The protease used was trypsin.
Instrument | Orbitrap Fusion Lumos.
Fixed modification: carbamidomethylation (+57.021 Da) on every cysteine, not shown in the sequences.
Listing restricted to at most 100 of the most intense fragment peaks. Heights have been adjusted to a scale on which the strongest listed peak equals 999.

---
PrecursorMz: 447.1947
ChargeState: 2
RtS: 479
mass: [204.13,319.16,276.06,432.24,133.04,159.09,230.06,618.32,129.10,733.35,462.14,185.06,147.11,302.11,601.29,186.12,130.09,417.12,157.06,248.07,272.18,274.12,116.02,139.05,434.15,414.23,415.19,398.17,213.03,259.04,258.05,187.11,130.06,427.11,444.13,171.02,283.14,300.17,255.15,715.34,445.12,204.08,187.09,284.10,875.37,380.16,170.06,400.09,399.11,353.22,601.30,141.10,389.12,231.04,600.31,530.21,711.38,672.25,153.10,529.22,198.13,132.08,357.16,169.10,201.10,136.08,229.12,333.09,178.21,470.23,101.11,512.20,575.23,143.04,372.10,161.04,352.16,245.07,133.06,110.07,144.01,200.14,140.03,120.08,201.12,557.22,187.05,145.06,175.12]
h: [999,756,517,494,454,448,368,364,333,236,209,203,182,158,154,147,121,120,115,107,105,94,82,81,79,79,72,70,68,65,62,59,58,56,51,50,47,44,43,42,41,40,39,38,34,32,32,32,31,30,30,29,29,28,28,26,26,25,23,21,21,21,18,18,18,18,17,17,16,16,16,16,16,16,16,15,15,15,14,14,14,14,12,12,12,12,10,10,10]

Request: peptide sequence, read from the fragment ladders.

Precursor record: m/z 447.1947 | charge 2+ | neutral mass 892.375 Da.

Reading the y ions from the C-terminus, with water plus a proton (19.018) as the start:
y1 147.11: +128.09 = K
y2 204.13: +57.02 = G
y3 319.16: +115.03 = D
y4 432.24: +113.08 = L/I
y5 618.32: +186.08 = W
y6 733.35: +115.03 = D
Interval from the last y ion to the full peptide (MH+): 160.03 = C(+57.02)

Stepping through the b ions from the N-terminus, beginning from a proton (1.007):
b2 276.06: +275.05 = a mass that would fit C(+57.02) + D
b3 462.14: +186.08 = W
b4 575.23: +113.09 = L/I
Step from the final b ion to the whole peptide (MH+ - H2O): 300.14 = a mass that would fit H + Y, or N + W

The sequence assigned to this spectrum is CDWLDGK, and its computed mass is 892.375 Da. Telling L from I takes more than these masses.

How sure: firm, 99%
Ions assigned: {"204.13": "y2", "319.16": "y3", "276.06": "b2", "432.24": "y4", "133.04": "a1", "159.09": "imm. W", "618.32": "y5", "129.10": "y1-H2O", "733.35": "y6", "462.14": "b3", "147.11": "y1", "302.11": "DW internal", "186.12": "y2-H2O", "130.09": "y1-NH3", "248.07": "a2", "272.18": "WL-CO internal", "274.12": "DW-CO internal", "434.15": "a3", "414.23": "y4-H2O", "415.19": "DWL internal", "258.05": "b2-H2O", "187.11": "y2-NH3", "444.13": "b3-H2O", "300.17": "WL internal", "715.34": "y6-H2O", "601.30": "y5-NH3", "600.31": "y5-H2O", "672.25": "b5-H2O", "229.12": "LD internal", "101.11": "imm. K", "575.23": "b4", "201.12": "LD-CO internal", "557.22": "b4-H2O"}